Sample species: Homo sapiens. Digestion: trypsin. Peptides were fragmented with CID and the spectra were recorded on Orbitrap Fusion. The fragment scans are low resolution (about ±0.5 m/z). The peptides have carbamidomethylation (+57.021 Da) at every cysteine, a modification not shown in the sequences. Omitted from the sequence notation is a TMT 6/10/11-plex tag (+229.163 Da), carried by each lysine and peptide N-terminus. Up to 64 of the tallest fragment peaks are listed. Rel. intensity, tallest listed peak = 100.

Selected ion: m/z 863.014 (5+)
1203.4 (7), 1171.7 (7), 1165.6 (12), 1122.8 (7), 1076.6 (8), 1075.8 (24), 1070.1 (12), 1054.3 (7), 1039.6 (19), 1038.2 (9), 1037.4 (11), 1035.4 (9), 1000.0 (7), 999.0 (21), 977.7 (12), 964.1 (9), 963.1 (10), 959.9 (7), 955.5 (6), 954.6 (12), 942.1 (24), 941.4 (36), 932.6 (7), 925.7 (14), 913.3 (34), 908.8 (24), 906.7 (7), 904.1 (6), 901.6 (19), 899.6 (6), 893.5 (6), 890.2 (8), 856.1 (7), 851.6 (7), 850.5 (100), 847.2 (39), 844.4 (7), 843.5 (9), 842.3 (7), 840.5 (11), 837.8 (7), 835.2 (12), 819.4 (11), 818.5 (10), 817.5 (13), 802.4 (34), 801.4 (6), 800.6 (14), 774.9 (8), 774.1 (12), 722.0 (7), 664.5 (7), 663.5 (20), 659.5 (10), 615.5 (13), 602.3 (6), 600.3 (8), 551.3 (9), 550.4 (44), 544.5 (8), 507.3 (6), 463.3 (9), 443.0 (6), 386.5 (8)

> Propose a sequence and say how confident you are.
KIALESEGRPEEQM[Oxidation]ESDNCSGGDDDWTHLSSK, almost certain

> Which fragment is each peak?
386.5 (b3++), 443.0 (b4++), 463.3 (y2), 544.5 (y7++), 550.4 (y3), 551.3 (y3 isotope), 615.5 (b7++), 659.5 (y9++), 663.5 (y4), 664.5 (y4 isotope), 722.0 (b9++), 774.1 (y12++), 800.6 (y5), 801.4 (y5 isotope), 802.4 (b17+++), 817.5 (y13++), 835.2 (b11++), 899.6 (b12++), 901.6 (y6), 941.4 (b21+++), 999.0 (b23+++), 1037.4 (b24+++ or b14++), 1075.8 (b25+++)

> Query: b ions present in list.
b3, b4, b7, b9, b11, b12, b17, b21, b23 and b25.

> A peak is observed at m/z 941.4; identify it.
m/z 941.4 represents b21+++, namely the first 21 residues (KIALESEGRPEEQMESDNCSG), charge 3+.